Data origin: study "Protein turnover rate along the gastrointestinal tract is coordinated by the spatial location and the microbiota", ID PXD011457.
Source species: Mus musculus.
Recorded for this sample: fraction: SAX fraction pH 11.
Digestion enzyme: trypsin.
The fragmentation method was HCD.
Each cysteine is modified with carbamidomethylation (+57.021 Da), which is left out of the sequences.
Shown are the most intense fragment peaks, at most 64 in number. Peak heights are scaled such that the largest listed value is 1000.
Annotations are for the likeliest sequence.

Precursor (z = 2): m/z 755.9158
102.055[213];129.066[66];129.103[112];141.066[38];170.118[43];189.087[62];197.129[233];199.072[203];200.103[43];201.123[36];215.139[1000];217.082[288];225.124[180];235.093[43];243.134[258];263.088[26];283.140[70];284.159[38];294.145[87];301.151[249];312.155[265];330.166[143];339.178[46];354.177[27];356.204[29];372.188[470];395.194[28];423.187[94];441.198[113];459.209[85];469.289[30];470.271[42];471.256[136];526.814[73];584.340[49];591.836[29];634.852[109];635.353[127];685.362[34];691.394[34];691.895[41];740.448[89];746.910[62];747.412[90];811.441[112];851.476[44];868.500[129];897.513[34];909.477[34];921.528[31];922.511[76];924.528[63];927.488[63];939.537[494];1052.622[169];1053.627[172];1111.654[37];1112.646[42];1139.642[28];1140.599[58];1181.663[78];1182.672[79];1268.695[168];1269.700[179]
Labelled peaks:
301.151 y3 +N[-17.0265]GK
372.188 y4 +A
471.256 y5 +V
584.340 y6 +I
740.448 y7 +R
868.500 y8 +Q
939.537 y9 +A
470.271 y9++
1052.622 y10 +I
526.814 y10++
1181.663 y11 +E
1268.695 y12 +S
634.852 y12++
691.394 y13++ +L
243.134 b2 +EL
330.166 b3 +S
459.209 b4 +E
927.488 b8
1139.642 b10 +IV
129.103 y1-H2O
283.140 y3-H2O
354.177 y4-H2O
851.476 y8-NH3
922.511 y9-NH3
225.124 b2-H2O
312.155 b3-H2O
441.198 b4-H2O
909.477 b8-H2O
102.055 a1
215.139 a2
1111.654 a10
746.910 precursor-H2O++
189.087 internal SE-CO
199.072 internal SE-H2O
200.103 internal AQ
201.123 internal LS
217.082 internal SE
356.204 internal AQR
469.289 internal IAQR
635.353 y12++ 13C
691.895 y13++ 13C
747.412 precursor-H2O++ 13C
1053.627 y10 13C
1182.672 y11 13C
1269.700 y12 13C
Top candidate: ELSEIAQRIVAN[-17.0265]GK (prob. 75%)
Neutral mass: 1509.817 Da